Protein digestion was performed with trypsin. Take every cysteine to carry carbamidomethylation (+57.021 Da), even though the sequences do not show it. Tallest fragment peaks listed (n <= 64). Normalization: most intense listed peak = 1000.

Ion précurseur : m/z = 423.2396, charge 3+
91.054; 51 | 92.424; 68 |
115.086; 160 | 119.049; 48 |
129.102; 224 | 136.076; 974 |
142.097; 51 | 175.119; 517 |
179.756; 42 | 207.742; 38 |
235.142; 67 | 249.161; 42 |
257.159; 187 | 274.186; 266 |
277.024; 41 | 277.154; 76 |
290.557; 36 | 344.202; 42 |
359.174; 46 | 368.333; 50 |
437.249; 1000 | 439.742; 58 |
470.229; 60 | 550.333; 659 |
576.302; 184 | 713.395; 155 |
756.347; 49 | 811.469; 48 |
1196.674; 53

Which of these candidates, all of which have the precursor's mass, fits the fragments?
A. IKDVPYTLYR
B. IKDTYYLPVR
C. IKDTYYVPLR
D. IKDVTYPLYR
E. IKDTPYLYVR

E
Matched b and y fragment ions: 1 for A, 2 for B, 1 for C, 1 for D and 5 for E.

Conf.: 0.98
Interpreted peaks:
* 175.119 = y1
* 274.186 = y2
* 437.249 = y3
* 550.333 = y4
* 713.395 = y5
* 257.159 = y2-NH3
* 249.161 = internal YL-CO
* 277.154 = internal YL
* 136.076 = imm Y